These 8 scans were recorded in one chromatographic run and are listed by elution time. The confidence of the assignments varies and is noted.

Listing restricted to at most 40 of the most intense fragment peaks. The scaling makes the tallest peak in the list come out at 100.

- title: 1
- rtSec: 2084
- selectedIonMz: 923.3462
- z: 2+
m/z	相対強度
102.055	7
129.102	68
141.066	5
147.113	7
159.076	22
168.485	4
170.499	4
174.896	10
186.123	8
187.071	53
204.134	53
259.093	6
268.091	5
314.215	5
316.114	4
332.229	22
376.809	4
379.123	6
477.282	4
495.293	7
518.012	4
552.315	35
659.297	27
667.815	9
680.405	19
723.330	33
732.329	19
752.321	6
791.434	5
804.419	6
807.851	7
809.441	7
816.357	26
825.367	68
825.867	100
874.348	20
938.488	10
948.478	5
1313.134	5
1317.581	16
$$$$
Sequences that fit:
#1 GEES[Phospho]S[Phospho]EEEEKGYKGK [99%]
Mods: phosphorylation on S4 and phosphorylation on S5
Monoisotopic mass: 1844.6755 Da
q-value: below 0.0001
Organism: Homo sapiens
Residues whose order the peaks leave open: G1-E2, S4-E7
Matched peaks:
129.102  y1-H2O
204.134  y2
187.071  b2
552.315  y5
332.229  y3
159.076  a2
874.348  precursor-H3PO4^2
680.405  y6
938.488  y8
186.123  y2-H2O
495.293  y4
809.441  y7
147.113  y1
102.055  immonium E
791.434  y7-H2O
316.114  b3
477.282  y4-H2O

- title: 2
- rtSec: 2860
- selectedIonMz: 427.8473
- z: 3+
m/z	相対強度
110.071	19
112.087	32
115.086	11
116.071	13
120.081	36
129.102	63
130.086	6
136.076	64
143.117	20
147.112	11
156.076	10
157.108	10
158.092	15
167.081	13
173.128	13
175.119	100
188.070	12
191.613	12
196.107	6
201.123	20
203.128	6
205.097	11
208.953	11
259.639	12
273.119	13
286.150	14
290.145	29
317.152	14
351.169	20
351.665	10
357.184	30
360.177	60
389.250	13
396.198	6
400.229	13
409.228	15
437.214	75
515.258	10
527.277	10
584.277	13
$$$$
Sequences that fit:
#1 RKDDS[Phospho]YFDR [95%]
Mods: phosphorylation on S5
Monoisotopic mass: 1280.5187 Da
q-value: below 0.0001
Organism: Homo sapiens
Residues whose order the peaks leave open: R1-D3, S5-Y6
Matched peaks:
175.119  y1
437.214  y3
136.076  immonium Y
120.081  immonium F
112.087  immonium R-NH3
290.145  y2
158.092  y1-NH3
584.277  b5-H3PO4
400.229  b3
273.119  y2-NH3
191.613  b3-H2O^2
515.258  b4
157.108  y1-H2O

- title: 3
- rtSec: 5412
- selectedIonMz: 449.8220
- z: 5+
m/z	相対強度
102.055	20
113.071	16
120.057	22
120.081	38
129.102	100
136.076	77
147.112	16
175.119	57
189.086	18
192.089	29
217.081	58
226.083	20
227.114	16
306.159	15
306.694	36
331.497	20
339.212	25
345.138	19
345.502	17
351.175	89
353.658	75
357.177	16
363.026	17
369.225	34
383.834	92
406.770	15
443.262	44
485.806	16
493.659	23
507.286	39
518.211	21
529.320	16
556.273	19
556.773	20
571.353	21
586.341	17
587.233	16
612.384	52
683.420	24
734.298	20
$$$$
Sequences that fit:
#1 SRC[Carbamidomethyl]NS[Phospho]FIENSSALKKPQAK [95%]
#2 S[Phospho]RC[Carbamidomethyl]NSFIENSSALKKPQAK [5%]
The fragments leave the site open.
Mods: carbamidomethylation on C3 and phosphorylation on S5
Monoisotopic mass: 2244.0722 Da
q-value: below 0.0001
Organism: Homo sapiens
Residues whose order the peaks leave open: S1-N4, S5-E8, S11-A12, L13-K14, P16-A18
Matched peaks (first sequence):
129.102  y1-H2O
443.262  y4
120.081  immonium F
518.211  b4
571.353  y5
734.298  b6-H3PO4
102.055  immonium E
586.341  y11^2
485.806  y9^2
147.112  y1
529.320  y10^2
587.233  b5-H3PO4
227.114  b2-NH3
406.770  y7^2

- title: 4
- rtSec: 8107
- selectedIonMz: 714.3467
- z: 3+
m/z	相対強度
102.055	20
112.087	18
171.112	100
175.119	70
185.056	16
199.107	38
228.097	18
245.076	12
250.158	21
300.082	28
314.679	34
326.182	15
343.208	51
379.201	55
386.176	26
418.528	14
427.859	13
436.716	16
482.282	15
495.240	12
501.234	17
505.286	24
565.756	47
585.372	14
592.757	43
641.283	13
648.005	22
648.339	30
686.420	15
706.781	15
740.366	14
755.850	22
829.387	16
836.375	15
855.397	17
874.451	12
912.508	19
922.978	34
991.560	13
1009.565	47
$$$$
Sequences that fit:
#1 TPPSTTVGSHS[Phospho]PPETPVLTR [40%]
#2 TPPSTT[Phospho]VGSHSPPETPVLTR [20%]
#3 TPPSTTVGS[Phospho]HSPPETPVLTR [15%]
#4 TPPS[Phospho]TTVGSHSPPETPVLTR [5%]
The fragments leave the site open.
Organism: Homo sapiens
Matched peaks (first sequence):
171.112  a2
175.119  y1
1009.565  y9
199.107  b2
922.978  y18-H3PO4^2
505.286  y9^2
102.055  immonium E
912.508  y8
112.087  immonium R-NH3
686.420  y6
585.372  y5
991.560  y9-H2O
874.451  y17-H3PO4^2

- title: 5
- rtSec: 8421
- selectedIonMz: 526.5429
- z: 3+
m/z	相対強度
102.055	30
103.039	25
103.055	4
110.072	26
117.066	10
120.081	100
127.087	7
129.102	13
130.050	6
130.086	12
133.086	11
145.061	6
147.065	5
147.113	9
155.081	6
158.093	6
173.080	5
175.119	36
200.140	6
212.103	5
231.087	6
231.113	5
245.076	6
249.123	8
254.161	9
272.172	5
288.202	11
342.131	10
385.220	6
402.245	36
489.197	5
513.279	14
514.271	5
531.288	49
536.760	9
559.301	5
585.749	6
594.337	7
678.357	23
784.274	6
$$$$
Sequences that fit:
#1 GSGTAS[Phospho]DDEFENLR [55%]
#2 GSGT[Phospho]ASDDEFENLR [30%]
#3 GS[Phospho]GTASDDEFENLR [5%]
The fragments leave the site open.
Organism: Homo sapiens
Matched peaks (first sequence):
120.081  immonium F
531.288  y4
175.119  y1
402.245  y3
102.055  immonium E
678.357  y5
513.279  y4-H2O
288.202  y2
117.066  a2
158.093  y1-NH3
385.220  y3-NH3
145.061  b2
245.076  DE internal

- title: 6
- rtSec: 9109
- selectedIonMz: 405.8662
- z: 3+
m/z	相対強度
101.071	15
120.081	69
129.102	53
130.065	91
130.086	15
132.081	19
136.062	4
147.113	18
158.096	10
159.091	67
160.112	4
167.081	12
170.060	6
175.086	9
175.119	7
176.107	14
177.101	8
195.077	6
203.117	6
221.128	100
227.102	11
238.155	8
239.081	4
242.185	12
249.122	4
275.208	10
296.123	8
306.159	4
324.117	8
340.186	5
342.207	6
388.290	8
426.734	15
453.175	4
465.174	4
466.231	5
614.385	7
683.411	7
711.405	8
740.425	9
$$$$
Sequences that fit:
#1 TFWS[Phospho]PELKK [99%]
Mods: phosphorylation on S4
Monoisotopic mass: 1214.5737 Da
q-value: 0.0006
Residues whose order the peaks leave open: T1-F2, W3-S4, P5-E6
Matched peaks:
221.128  a2
120.081  immonium F
159.091  immonium W
129.102  y1-H2O
147.113  y1
130.086  y1-NH3
242.185  LK internal
227.102  PE internal
275.208  y2
388.290  y3
614.385  y5
683.411  y6-H3PO4
342.207  y6-H3PO4^2
340.186  PEL internal
249.122  b2

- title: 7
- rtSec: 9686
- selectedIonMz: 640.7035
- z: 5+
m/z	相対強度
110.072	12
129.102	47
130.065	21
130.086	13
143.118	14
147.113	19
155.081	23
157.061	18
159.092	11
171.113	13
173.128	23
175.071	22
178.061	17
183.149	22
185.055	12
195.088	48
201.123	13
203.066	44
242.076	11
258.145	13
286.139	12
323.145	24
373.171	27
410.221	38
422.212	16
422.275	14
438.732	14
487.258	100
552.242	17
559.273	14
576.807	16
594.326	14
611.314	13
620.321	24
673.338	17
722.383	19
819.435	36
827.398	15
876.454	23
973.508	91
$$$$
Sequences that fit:
#1 GHQVHKS[Phospho]WPLSISDSDSGLDPGPGAGDFKK [80%]
#2 GHQVHKSWPLS[Phospho]ISDSDSGLDPGPGAGDFKK [10%]
The fragments leave the site open.
Organism: Homo sapiens
Matched peaks (first sequence):
487.258  y10^2
973.508  y10
195.088  b2
129.102  y1-H2O
203.066  SD internal
410.221  y8^2
819.435  y8
373.171  DSGL internal
620.321  b11-H3PO4^2
323.145  b3
173.128  LS-CO internal
876.454  y9
155.081  PG internal
175.071  SD-CO internal
722.383  y7
147.113  y1
673.338  y14^2
576.807  b10-H3PO4^2
422.212  b4
143.118  GL-CO internal
559.273  b5
594.326  y5
422.275  y3
438.732  y9^2
171.113  GL internal
258.145  SGL internal
130.086  y1-NH3
201.123  LS internal
185.055  SD-H2O internal
110.072  immonium H
286.139  GLD internal
159.092  immonium W

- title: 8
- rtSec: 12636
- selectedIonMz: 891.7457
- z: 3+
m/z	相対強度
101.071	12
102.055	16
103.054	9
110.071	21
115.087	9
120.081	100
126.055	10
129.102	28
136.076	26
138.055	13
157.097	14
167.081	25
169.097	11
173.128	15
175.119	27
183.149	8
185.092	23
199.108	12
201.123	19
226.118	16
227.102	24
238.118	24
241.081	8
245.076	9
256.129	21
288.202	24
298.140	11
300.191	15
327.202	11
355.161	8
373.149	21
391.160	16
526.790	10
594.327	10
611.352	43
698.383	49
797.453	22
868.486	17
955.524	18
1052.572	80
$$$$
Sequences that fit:
#1 EFNFPEAGS[Phospho]SSGALFPSAVSPPELR [35%]
#2 EFNFPEAGSS[Phospho]SGALFPSAVSPPELR [30%]
#3 EFNFPEAGSSS[Phospho]GALFPSAVSPPELR [25%]
The fragments leave the site open.
Organism: Homo sapiens
Matched peaks (first sequence):
120.081  immonium F
1052.572  y10
698.383  y6
611.352  y5
175.119  y1
167.081  PS-H2O internal
227.102  PE internal
288.202  y2
238.118  PSA-H2O internal
185.092  PS internal
797.453  y7
373.149  b3-H2O
256.129  PSA internal
955.524  y9
868.486  y8
102.055  a1
391.160  b3
157.097  PS-CO internal
199.108  PE-CO internal
298.140  PEA internal
594.327  y5-NH3
526.790  y10^2
355.161  PEAG internal

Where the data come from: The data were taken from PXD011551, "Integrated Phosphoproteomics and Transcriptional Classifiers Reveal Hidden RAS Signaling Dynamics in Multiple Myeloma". The biological material was derived from Homo sapiens. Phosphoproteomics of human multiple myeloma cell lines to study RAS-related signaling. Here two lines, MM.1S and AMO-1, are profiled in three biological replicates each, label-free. Experimental condition: health: multiple myeloma; strain: AMO-1; extract: phosphopeptide enrichment (Fe3+-IMAC). Proteins were subjected to digestion with trypsin. Fragment spectra were generated by HCD and measured on Q Exactive Plus.